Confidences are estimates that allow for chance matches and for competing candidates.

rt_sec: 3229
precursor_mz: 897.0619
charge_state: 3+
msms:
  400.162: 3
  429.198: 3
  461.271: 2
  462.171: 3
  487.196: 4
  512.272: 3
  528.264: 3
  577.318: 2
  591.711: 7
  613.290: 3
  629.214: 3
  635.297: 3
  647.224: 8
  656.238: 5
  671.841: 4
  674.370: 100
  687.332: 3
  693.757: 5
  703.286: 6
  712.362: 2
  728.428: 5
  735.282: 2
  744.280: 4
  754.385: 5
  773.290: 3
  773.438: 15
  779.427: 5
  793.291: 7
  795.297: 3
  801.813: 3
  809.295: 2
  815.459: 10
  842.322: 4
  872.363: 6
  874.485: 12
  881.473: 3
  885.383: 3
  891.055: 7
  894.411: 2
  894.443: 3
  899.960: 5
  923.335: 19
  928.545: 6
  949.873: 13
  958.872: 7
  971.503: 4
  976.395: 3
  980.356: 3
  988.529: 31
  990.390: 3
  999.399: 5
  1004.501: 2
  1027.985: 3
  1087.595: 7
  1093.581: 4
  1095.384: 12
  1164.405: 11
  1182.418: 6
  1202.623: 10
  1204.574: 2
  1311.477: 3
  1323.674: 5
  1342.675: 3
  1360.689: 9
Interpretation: (+26)-VC(cam)NSC(cam)FEGDSFGTDVNTVPSTIEK
Assignment confidence: fairly high
Modified residues: an acetaldehyde adduct on the N-terminus, carbamidomethylation on C2 and carbamidomethylation on C5; Theoretical neutral mass: 2688.1683 Da; Share of listed intensity explained: 62%; Backbone bonds with an ion: 15 of 23; Neutral mass: 2688.164 Da; Order not fixed by the main ion series: V1-N3, F6-E7, G12-T13, S20-K24
Assigned peaks:
400.162: b(3)
487.196: b(4)
528.264: PSTIE internal
577.318: y(5)
629.214: b(5)-H2O
647.224: b(5)
671.841: y(13)-H2O++
674.370: y(6)
754.385: y(14)++
773.438: y(7)
874.485: y(8)
891.055: precursor-H2O+++
923.335: b(7)
971.503: y(9)-NH3
980.356: b(8)
988.529: y(9)
1087.595: y(10)
1095.384: b(9)
1164.405: b(10)-H2O
1182.418: b(10)
1202.623: y(11)
1311.477: b(11)-H2O
1342.675: y(13)-H2O
1360.689: y(13)

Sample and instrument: This sample is of Arabidopsis thaliana origin. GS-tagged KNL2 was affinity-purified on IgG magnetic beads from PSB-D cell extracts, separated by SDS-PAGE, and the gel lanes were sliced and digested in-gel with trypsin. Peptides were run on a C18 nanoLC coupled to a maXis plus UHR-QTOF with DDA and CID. The proteins were cleaved with trypsin. Spectra were acquired on maXis.